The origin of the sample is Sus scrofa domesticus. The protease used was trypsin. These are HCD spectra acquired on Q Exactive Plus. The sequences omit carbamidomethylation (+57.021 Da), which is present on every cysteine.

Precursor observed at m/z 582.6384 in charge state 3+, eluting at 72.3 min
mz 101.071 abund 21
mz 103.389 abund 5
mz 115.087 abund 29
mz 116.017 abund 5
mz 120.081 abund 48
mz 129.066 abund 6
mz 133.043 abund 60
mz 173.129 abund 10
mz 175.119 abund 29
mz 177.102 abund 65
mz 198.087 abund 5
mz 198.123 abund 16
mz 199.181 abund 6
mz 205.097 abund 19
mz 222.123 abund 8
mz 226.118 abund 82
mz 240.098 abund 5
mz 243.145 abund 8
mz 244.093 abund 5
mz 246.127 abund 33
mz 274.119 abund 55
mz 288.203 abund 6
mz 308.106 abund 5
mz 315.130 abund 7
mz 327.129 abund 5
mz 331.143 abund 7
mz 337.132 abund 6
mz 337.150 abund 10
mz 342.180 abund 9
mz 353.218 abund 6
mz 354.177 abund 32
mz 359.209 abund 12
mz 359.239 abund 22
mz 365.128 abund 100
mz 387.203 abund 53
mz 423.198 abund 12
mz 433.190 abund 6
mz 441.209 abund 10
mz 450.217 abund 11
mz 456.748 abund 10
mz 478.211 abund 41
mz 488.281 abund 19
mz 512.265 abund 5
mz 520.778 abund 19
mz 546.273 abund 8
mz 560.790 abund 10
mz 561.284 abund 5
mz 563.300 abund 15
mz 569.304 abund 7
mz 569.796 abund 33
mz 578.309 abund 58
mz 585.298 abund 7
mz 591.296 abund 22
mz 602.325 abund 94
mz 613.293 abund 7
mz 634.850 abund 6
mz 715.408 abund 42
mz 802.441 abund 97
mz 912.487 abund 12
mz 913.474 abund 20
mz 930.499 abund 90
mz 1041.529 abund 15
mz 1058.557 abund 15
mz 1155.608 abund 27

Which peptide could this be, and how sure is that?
{"GFCLIPQQSINEAIR": 0.99}

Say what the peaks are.
175.119 y_1, 288.203 y_2, 359.239 y_3, 488.281 y_4, 602.325 y_5, 715.408 y_6, 802.441 y_7, 930.499 y_8, 1058.557 y_9, 1155.608 y_10, 578.309 y_10²⁺, 634.850 y_11²⁺, 205.097 b_2, 365.128 b_3, 478.211 b_4, 591.296 b_5, 585.298 y_5-NH3, 912.487 y_8-H2O, 913.474 y_8-NH3, 456.748 y_8-H2O²⁺, 1041.529 y_9-NH3, 520.778 y_9-H2O²⁺, 569.304 y_10-H2O²⁺, 569.796 y_10-NH3²⁺, 177.102 a_2, 337.132 a_3, 450.217 a_4, 563.300 a_5, 198.123 internal PQ-CO, 226.118 internal PQ, 244.093 internal NE, 246.127 internal CL-CO, 274.119 internal CL, 308.106 internal FC, 315.130 internal NEA, 354.177 internal PQQ, 387.203 internal CLI, 441.209 internal PQQS, 101.071 imm Q, 120.081 imm F, 133.043 imm C(cam)

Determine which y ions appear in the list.
y1, y2, y3, y4, y5, y6, y7, y8, y9, y10 and y11.

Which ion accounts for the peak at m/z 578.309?
Assignment for m/z 578.309: y_10²⁺, i.e. the last 10 residues (PQQSINEAIR), charge 2+.

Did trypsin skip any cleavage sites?
None were missed.

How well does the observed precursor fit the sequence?
theoretical_mz=582.6383; error=+0.2 ppm.